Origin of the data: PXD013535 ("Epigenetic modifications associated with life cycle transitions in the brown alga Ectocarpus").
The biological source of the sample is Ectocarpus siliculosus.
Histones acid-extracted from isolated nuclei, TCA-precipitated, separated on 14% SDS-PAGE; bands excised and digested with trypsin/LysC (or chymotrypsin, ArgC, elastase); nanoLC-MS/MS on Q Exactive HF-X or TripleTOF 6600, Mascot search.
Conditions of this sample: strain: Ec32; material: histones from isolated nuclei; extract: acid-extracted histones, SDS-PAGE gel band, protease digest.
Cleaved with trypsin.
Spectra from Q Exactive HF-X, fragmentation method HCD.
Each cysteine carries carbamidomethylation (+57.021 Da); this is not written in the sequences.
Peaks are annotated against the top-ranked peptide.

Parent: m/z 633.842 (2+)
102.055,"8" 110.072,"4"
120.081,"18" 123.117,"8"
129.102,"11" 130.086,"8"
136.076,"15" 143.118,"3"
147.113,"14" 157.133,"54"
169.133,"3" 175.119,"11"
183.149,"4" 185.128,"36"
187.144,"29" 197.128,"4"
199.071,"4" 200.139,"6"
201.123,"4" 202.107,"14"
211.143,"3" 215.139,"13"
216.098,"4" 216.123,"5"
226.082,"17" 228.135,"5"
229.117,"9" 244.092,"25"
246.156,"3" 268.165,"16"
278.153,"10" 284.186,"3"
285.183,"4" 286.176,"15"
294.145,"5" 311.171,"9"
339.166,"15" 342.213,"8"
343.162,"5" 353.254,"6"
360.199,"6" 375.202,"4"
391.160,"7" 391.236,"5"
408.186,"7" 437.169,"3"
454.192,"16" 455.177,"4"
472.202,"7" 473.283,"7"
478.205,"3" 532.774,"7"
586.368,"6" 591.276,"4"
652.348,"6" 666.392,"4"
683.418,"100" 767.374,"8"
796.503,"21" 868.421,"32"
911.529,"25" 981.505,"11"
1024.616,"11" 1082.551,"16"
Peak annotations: 147.113 y1 +K; 278.153 y2 +M; 391.236 y3 +L; 652.348 y5 +NF; 767.374 y6 +D; 868.421 y7 +T; 981.505 y8 +L; 1082.551 y9 +T; 185.128 b2 +AL; 286.176 b3 +T; 129.102 y1-H2O; 130.086 y1-NH3; 532.774 y9-H2O++; 268.165 b3-H2O; 157.133 a2; 375.202 int NFL; 120.081 imm F
Candidates:
#1 ALTLTDNFLMK (99%)
Modified residues: none
Chemical formula: C57H95N13O17S
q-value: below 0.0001
Protein's organism: Ectocarpus siliculosus
Neutral mass: 1265.669 Da
Stretches of unproven order: A1-L2, N7-F8
Looks chimeric with: ENLDLPLLNAR, 2+, precursor 634.35. Ions: 175.119 y1; 244.092 b2; 246.156 y2; 360.199 y3; 472.202 b4; 473.283 y4; 586.368 y5; 683.418 y6; 796.503 y7; 911.529 y8; 1024.616 y9